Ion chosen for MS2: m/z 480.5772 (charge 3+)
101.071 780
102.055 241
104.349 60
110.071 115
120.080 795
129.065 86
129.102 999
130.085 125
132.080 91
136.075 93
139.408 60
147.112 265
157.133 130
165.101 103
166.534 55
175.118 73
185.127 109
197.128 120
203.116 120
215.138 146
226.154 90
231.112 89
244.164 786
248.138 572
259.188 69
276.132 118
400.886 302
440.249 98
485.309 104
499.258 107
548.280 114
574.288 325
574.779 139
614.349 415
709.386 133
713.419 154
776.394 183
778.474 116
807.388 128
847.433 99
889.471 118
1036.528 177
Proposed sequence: (cam)-AFQFEEVKEQK
Reliability: medium, 75%
Observed mass: 1438.710 Da
Ions assigned: 147.112 (y(1)); 889.471 (y(7)); 129.065 (b(1)); 276.132 (b(2)); 1036.528 (b(8)); 129.102 (y(1)-18); 130.085 (y(1)-17); 614.349 (y(5)-17); 574.288 (y(9)-17^2); 101.071 (a(1)); 248.138 (a(2)); 102.055 (imm(E)); 120.080 (imm(F))

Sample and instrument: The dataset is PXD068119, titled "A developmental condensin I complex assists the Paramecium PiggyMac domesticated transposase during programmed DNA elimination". Sample source (organism): Paramecium tetraurelia. Enzyme: trypsin. The peptides were measured on timsTOF Pro 2.